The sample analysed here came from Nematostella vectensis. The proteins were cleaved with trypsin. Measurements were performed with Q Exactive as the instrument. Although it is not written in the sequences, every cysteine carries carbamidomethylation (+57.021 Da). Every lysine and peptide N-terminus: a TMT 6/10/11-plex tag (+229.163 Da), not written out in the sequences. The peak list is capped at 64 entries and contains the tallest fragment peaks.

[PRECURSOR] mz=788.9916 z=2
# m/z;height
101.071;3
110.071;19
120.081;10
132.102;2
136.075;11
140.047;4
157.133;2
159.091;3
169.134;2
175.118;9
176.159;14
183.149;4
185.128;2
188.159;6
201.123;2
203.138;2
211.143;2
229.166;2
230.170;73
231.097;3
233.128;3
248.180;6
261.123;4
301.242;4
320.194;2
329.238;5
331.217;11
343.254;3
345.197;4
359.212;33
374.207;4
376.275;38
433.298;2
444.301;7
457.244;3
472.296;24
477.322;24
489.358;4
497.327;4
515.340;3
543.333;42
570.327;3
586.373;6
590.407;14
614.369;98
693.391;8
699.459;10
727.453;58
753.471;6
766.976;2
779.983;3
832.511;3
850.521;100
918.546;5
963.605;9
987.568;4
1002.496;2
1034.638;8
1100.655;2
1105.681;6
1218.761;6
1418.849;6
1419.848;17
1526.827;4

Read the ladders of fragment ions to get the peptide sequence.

The precursor at m/z 788.9916, charge 2+, has a neutral mass of 1575.969 Da.

The y ladder begins at 19.018 (water plus a proton) and is read from the C-terminus:
y1 376.275: +357.257 = K(+229.16)
y2 477.322: +101.047 = T
y3 590.407: +113.085 = L/I
y4 753.471: +163.064 = Y
y5 850.521: +97.050 = P
y6 963.605: +113.084 = L/I
y7 1034.638: +71.033 = A
y8 1105.681: +71.043 = A
y9 1218.761: +113.080 = L/I
The gap from the last y ion to the whole peptide (MH+) is 358.21, which corresponds to E with the terminal +229.16

b series | from N-terminus | start H+ (1.007):
b1 359.212: +358.205 = E with the terminal +229.16
b2 472.296: +113.084 = L/I
b3 543.333: +71.037 = A
b4 614.369: +71.036 = A
b5 727.453: +113.084 = L/I
b7 987.568: +260.115 = a gap that could be L/I + M(+15.99), or P + Y
b8 1100.655: +113.087 = L/I
From the end of the b ladder to the whole peptide (MH+, less water): 458.31 = a gap that could be K(+229.16) + T

ELAAIPYLTK matches; calculated mass 1575.964 Da. Telling L from I takes more than these masses.

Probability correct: 0.99
Identified fragments: y1 at 376.275; y2 at 477.322; y3 at 590.407; y4 at 753.471; y5 at 850.521; y6 at 963.605; y7 at 1034.638; y8 at 1105.681; y9 at 1218.761; b1 at 359.212; b2 at 472.296; b3 at 543.333; b4 at 614.369; b5 at 727.453; b7 at 987.568; b8 at 1100.655; y5-H2O at 832.511; a1 at 331.217; a2 at 444.301; a3 at 515.340; a4 at 586.373; a5 at 699.459; prec-H2O^2 at 779.983; internal LA-CO at 157.133; internal IP-CO at 183.149; internal LA at 185.128; internal IP at 211.143; internal PY-CO at 233.128; internal PY at 261.123; internal IPY at 374.207; imm(Y) at 136.075; whole tag at 230.170